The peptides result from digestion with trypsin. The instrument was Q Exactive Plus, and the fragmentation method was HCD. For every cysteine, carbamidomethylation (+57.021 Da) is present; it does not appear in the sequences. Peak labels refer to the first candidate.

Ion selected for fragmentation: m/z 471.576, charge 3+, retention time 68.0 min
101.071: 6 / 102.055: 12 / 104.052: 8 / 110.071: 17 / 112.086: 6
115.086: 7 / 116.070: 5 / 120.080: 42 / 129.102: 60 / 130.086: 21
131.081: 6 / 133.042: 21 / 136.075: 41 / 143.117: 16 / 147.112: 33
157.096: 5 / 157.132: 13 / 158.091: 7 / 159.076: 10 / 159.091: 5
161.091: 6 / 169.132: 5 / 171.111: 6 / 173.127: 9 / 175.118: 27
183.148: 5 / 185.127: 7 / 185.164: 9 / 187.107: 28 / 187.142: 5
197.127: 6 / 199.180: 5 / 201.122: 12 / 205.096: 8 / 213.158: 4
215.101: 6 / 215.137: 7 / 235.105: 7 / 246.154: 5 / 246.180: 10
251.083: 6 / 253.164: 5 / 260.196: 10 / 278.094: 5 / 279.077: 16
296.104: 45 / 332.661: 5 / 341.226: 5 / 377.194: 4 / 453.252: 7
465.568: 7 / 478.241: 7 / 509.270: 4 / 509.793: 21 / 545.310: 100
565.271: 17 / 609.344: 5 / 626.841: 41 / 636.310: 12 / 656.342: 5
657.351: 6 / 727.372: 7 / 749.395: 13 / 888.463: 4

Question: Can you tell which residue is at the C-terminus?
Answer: That is arginine (R).

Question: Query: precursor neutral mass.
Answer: Take the m/z, subtract 1.00728, multiply what remains by 3, and you get 1411.706 Da.

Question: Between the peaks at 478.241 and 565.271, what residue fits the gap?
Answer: With a residue mass of 87.032, serine (S) matches the gap of 87.030.

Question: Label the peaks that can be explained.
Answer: y1 175.118, y2 246.154, y3 377.194, y4 478.241, y5 565.271, y6 636.310, y7 749.395, y8 2+ 453.252, y9 2+ 509.793, y10 2+ 545.310, y11 2+ 626.841, b5 2+ 332.661, y1-NH3 158.091, y8-NH3 888.463, a1 133.042, a2 296.104, p-H2O 3+ 465.568, int AS-CO 131.081, int AL-CO 157.132, int AS 159.076, int AL 185.127, int YA 235.105, int ALR 341.226, imm. M 104.052, imm. R-NH3 112.086, imm. Y 136.075

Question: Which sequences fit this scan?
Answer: CYALRIASTMAR
How sure: 0.99
Close rivals: none close

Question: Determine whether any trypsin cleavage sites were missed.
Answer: Missed cleavages: 1; C-terminal to R5.

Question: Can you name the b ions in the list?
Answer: b5.